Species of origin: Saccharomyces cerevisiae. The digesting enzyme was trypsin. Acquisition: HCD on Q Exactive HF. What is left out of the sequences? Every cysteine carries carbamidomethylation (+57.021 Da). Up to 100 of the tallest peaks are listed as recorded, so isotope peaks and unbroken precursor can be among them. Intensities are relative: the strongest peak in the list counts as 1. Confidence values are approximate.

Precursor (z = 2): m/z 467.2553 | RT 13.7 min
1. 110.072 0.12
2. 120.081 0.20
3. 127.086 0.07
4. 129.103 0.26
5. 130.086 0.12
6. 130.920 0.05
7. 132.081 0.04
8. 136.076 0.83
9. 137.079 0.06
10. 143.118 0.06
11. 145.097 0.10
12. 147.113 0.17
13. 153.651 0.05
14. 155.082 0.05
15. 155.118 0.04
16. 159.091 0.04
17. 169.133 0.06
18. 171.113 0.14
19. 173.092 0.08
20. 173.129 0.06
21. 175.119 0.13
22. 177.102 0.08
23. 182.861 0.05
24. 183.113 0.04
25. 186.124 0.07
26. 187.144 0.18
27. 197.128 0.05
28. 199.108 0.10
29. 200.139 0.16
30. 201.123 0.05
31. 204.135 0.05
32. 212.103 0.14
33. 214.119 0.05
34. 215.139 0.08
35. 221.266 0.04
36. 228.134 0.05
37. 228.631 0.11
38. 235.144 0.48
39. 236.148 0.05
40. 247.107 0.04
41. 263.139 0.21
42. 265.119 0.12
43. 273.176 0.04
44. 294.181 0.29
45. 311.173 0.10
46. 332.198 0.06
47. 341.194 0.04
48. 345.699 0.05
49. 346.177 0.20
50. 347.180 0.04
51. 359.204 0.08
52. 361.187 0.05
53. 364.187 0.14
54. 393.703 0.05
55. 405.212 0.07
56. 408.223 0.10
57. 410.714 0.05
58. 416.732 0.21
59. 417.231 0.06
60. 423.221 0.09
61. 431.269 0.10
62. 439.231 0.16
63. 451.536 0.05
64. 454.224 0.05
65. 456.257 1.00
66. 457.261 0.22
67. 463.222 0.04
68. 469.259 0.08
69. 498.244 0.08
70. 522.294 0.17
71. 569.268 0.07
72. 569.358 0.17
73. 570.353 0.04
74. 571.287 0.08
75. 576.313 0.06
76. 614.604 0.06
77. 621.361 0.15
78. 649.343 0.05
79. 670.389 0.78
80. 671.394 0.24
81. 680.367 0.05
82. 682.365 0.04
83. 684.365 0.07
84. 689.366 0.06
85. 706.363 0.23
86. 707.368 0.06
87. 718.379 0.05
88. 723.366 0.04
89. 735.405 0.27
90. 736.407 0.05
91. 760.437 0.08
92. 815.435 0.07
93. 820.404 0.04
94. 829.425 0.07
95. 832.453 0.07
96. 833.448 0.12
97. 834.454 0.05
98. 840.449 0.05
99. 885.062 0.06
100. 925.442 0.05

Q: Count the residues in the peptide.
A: 8 residues in total.

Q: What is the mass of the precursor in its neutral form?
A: Result 932.496 Da; calc: (m/z − 1.00728) × 2.

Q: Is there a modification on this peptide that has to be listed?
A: No, none to report.

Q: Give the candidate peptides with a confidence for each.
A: TPNVVEFK
Est. probability: 99%
Alternatives: none

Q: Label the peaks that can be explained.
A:
imm. F: 120.081
y1-H2O: 129.103
y1-NH3: 130.086
y1: 147.113
a2: 171.113
b2: 199.108
y2: 294.181
int. PNV: 311.173
y6-H2O 2+: 359.204
y3-H2O: 405.212
y7-NH3 2+: 408.223
y7 2+: 416.732
y7 2+ isotope: 417.231
y3: 423.221
y4: 522.294
y5: 621.361
y6-NH3: 718.379
y6: 735.405
y6 isotope: 736.407
y7-NH3: 815.435
y7: 832.453

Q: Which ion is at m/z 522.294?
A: The annotation at m/z 522.294 is y4, which stands for the last 4 residues (VEFK), charge 1+.

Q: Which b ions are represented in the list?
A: b2.